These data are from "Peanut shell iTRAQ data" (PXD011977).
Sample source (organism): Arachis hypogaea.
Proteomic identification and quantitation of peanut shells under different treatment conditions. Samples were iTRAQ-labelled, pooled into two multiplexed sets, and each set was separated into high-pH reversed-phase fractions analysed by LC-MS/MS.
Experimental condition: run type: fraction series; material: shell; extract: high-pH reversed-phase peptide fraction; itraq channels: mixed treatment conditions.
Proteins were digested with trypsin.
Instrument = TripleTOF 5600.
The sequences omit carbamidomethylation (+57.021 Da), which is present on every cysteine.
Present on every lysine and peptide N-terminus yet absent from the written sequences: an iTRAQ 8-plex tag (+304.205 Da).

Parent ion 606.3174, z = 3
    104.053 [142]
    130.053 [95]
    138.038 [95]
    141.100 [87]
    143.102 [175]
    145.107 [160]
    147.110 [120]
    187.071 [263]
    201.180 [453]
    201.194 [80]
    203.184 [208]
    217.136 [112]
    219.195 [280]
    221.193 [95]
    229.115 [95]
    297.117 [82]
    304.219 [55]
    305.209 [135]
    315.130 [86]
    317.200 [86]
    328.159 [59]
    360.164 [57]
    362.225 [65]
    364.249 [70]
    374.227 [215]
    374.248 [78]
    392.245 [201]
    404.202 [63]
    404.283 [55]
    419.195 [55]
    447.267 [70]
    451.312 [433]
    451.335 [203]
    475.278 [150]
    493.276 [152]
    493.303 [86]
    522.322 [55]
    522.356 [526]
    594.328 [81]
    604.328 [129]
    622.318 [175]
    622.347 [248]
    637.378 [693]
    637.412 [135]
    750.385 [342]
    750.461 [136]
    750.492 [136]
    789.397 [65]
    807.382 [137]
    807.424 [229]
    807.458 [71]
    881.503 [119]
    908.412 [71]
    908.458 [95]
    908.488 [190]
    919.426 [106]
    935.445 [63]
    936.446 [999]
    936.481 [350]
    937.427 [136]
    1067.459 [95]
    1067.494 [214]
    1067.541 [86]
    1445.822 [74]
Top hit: STEQGEMIDAK (99%)
Modified residues: only the fixed ones
Error: -10.7 ppm
Peak annotations:
    104.053 [142] = imm M
    130.053 [95] = none
    138.038 [95] = none
    141.100 [87] = none
    143.102 [175] = none
    145.107 [160] = none
    147.110 [120] = none
    187.071 [263] = GE internal
    201.180 [453] = none
    201.194 [80] = none
    203.184 [208] = none
    217.136 [112] = none
    219.195 [280] = none
    221.193 [95] = none
    229.115 [95] = none
    297.117 [82] = EQG-H2O internal
    304.219 [55] = none
    305.209 [135] = tag ion
    315.130 [86] = EQG internal
    317.200 [86] = none
    328.159 [59] = none
    360.164 [57] = none
    362.225 [65] = none
    364.249 [70] = a1
    374.227 [215] = none
    374.248 [78] = none
    392.245 [201] = b1
    404.202 [63] = none
    404.283 [55] = none
    419.195 [55] = none
    447.267 [70] = none
    451.312 [433] = y1
    451.335 [203] = none
    475.278 [150] = b2-H2O
    493.276 [152] = none
    493.303 [86] = none
    522.322 [55] = none
    522.356 [526] = y2
    594.328 [81] = a3
    604.328 [129] = b3-H2O
    622.318 [175] = none
    622.347 [248] = b3
    637.378 [693] = y3
    637.412 [135] = none
    750.385 [342] = b4
    750.461 [136] = y4
    750.492 [136] = none
    789.397 [65] = b5-H2O
    807.382 [137] = none
    807.424 [229] = b5
    807.458 [71] = none
    881.503 [119] = y5
    908.412 [71] = none
    908.458 [95] = a6
    908.488 [190] = none
    919.426 [106] = b6-NH3
    935.445 [63] = none
    936.446 [999] = b6
    936.481 [350] = none
    937.427 [136] = none
    1067.459 [95] = none
    1067.494 [214] = b7
    1067.541 [86] = none
    1445.822 [74] = none